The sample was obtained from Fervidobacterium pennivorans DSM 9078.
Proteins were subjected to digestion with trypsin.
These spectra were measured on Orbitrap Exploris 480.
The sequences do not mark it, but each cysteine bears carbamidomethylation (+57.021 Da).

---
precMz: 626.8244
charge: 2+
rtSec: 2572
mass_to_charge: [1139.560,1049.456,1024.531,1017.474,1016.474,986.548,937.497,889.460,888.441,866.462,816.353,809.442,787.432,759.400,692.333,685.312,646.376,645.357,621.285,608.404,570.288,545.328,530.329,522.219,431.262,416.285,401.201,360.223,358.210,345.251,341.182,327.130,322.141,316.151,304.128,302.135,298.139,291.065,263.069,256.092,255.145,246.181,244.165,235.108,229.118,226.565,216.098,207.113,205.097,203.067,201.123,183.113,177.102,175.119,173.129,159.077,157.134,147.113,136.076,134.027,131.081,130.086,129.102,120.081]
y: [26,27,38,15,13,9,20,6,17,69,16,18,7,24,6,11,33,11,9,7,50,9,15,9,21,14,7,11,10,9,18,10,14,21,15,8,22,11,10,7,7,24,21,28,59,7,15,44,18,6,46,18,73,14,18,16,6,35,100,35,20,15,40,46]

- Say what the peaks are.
  147.11 → y(1) +K
246.18 → y(2) +V
345.25 → y(3) +V
416.29 → y(4) +A
545.33 → y(5) +E
646.38 → y(6) +T
809.44 → y(7) +Y
866.46 → y(8) +G
937.50 → y(9) +A
1024.53 → y(10) +S
1139.56 → y(11) +D
570.29 → y(11)(2+)
229.12 → b(2) +LD
316.15 → b(3) +S
129.10 → y(1)-H2O
130.09 → y(1)-NH3
298.14 → b(3)-H2O
201.12 → a(2)
131.08 → SA-CO internal
159.08 → SA internal
203.07 → DS internal
216.10 → SAG internal
302.14 → TEA internal
304.13 → GYT-H2O internal
322.14 → GYT internal
401.20 → TEAV internal
136.08 → imm Y

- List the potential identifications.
  1. LDSAGYTEAVVK (99%)

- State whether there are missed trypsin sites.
  Missed sites: 0.

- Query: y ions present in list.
  y1, y2, y3, y4, y5, y6, y7, y8, y9, y10 and y11.